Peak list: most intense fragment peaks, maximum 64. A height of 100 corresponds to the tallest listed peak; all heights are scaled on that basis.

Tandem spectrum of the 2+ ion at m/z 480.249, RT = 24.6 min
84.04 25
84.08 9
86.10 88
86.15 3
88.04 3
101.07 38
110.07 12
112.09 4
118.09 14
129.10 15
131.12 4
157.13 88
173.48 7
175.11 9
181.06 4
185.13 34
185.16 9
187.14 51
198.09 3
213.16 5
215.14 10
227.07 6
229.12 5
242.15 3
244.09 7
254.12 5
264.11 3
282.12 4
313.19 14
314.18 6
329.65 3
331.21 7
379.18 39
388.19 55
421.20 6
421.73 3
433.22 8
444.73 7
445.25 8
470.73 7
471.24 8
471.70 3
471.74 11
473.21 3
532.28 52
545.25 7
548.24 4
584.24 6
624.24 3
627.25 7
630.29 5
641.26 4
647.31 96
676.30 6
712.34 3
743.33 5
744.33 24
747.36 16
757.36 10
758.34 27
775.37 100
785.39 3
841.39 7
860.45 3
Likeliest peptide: ALQDSNRGV - 99%
Modified residues: none
Molecular formula: C38H66N14O15
Explained intensity: 73%
Bond coverage: 8 of 8
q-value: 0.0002
Source protein: Stalled ribosome sensor GCN1 (GCN1, Q92616)
Location: 2355-2363
Annotation:
84.04	immonium Q-NH3
86.10	immonium L/I
88.04	immonium D
101.07	immonium Q
112.09	immonium R-NH3
118.09	y_1
157.13	a_2
175.11	y_2
185.13	b_2
242.15	int(LQ)
244.09	int(QD)
313.19	b_3
314.18	y_3-NH3
331.21	y_3
379.18	y_7-H2O(2+)
388.19	y_7(2+)
444.73	y_8(2+)
445.25	y_4
471.24	p-H2O(2+)
471.74	p-NH3(2+)
473.21	int(DSNR)
532.28	y_5
630.29	y_6-NH3
647.31	y_6
757.36	y_7-H2O
758.34	y_7-NH3
775.37	y_7
785.39	b_7

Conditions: This one is from Homo sapiens. Recorded for this sample: run type: fraction series; strain: SK-N-MC expressing HLA-A*02:01; material: cells; health: Ewing sarcoma; treatment: interferon gamma; dose: 100 IU/mL; time: 24 h; extract: HLA class I peptides (bb7.2 immunoprecipitation); fraction: 9. The analysis was done without digesting the sample with a protease. Acquired on Orbitrap Fusion with HCD.